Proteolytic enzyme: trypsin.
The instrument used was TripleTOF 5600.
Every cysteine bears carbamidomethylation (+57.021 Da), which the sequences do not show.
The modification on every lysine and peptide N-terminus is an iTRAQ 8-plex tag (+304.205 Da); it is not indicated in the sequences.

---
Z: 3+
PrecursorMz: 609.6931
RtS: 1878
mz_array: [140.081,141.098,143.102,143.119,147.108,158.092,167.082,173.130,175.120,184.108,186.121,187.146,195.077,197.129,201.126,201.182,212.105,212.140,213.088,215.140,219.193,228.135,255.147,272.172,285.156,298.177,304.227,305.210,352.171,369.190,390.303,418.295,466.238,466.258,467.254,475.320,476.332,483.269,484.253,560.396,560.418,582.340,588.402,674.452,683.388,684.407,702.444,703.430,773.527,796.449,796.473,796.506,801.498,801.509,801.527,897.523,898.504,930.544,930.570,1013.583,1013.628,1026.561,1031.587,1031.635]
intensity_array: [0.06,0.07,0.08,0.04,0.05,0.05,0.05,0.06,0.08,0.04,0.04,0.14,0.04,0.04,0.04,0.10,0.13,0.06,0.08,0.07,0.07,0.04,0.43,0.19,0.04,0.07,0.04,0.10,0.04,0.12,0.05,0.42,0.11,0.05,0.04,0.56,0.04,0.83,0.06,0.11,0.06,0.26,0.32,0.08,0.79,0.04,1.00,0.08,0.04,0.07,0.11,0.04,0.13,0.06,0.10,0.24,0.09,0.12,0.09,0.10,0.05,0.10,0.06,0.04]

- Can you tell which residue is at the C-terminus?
  Arginine [R].

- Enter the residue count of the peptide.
  Number of residues: 14.

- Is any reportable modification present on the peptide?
  No modification to report.

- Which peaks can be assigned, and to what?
  175.120 y1 +R | 272.172 y2 +P | 483.269 y4 +PN | 582.340 y5 +V | 683.388 y6 +T | 796.473 y7 +I | 897.523 y8 +T | 1026.561 y9 +E | 418.295 b1 +L | 475.320 b2 +G | 588.402 b3 +L | 702.444 b4 +N | 801.509 b5 +V | 930.544 b6 +E | 1031.587 b7 +T | 158.092 y1-NH3 | 255.147 y2-NH3 | 369.190 y3-NH3 | 466.238 y4-NH3 | 1013.583 b7-H2O | 390.303 a1 | 560.418 a3 | 674.452 a4 | 173.130 internal-TV-CO | 184.108 internal-PN-CO | 187.146 internal-TI-CO | 197.129 internal-VP | 201.126 internal-TV | 212.105 internal-PN | 215.140 internal-TI | 228.135 internal-LN | 285.156 internal-GLN | 298.177 internal-TVP

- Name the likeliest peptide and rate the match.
  LGLNVETITVPNPR 0.99

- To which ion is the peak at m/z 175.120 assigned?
  Ion: y1. m/z: 175.120. Corresponds to the last residue (R), charge 1+.

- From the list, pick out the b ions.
  b1, b2, b3, b4, b5, b6 and b7.

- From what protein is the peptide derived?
  UDP-sulfoquinovose synthase (SQD1, H9L6X4), residues 396 to 409 (not unique: other genes encoding it, 1).